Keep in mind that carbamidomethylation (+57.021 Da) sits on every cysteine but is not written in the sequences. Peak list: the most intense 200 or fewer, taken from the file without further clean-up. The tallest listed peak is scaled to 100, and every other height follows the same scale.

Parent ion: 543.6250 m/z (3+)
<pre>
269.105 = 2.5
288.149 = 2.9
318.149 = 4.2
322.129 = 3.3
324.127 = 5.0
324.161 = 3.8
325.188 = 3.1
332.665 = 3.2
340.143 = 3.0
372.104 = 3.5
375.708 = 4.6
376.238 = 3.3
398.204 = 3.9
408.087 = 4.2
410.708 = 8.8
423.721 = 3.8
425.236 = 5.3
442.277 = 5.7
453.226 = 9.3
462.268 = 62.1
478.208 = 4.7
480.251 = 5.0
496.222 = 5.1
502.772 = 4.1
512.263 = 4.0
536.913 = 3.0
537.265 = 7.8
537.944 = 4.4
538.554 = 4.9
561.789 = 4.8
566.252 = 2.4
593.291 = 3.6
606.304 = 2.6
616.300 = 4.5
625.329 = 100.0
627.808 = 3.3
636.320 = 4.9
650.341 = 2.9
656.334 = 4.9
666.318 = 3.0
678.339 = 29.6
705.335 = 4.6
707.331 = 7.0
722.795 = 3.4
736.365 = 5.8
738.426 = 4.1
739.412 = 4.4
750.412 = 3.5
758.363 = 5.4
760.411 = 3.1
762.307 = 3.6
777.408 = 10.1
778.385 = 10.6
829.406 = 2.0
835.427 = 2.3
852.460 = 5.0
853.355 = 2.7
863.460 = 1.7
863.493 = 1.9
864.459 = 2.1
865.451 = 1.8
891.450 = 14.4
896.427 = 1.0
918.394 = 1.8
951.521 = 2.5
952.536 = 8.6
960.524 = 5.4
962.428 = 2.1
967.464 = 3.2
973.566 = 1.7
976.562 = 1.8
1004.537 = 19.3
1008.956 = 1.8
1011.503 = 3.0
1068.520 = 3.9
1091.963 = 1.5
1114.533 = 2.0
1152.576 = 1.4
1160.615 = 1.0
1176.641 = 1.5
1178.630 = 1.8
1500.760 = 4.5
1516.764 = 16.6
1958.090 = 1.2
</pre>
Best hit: IAMHPQVNIYSVTR (near certain, 99%)
Modifications: none
Error: +1.7 ppm
Protein: Fascin (FSCN1, Q16658)
Position in protein: 136-149
Specificity: one end was not made by the enzyme
Matched peaks:
- internal MH, 269.105
- internal PQV, 325.188
- internal AMH, 340.143
- a4, 425.236
- b4, 453.226
- y4, 462.268
- b9^2, 502.772
- precursor-17^3, 537.944
- y5, 625.329
- b11^2, 627.808
- a6, 650.341
- b6, 678.339
- y6, 738.426
- b7, 777.408
- y7-17, 835.427
- y7, 852.460
- a8, 863.460
- b8, 891.450
- y8, 951.521
- b9, 1004.537
- y10, 1176.641

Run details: In terms of species, the sample is from Homo sapiens. Digestion was done with trypsin. Tandem mass spectra were obtained on timsTOF Pro. Peaks come from MaxQuant's processed lists, in which most multiply charged fragments are given as 1+.